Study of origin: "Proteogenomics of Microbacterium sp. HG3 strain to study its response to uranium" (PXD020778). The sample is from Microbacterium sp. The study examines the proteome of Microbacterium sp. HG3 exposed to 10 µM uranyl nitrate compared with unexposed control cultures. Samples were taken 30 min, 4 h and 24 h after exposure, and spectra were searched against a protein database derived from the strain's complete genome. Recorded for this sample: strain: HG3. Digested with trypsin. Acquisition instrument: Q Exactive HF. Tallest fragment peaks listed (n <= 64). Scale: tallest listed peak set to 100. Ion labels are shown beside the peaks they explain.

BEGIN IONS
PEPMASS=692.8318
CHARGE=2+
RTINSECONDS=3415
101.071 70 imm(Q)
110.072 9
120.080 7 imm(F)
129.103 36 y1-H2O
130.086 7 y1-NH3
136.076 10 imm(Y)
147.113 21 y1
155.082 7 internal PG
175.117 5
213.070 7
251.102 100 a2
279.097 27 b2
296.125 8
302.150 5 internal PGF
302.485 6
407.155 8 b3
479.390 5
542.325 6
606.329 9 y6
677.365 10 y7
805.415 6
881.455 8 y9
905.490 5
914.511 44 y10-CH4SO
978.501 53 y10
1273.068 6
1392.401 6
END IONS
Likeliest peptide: DYQPGFAGALM(+15.99)AK
Probability: 0.99
Elemental formula: C62H93N15O19S; Theoretical neutral mass: 1383.6493 Da; Mass error: -0.2 ppm; Intensity explained: 86%; Bonds covered: 6 of 12; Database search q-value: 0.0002; Precursor neutral mass: 1383.649 Da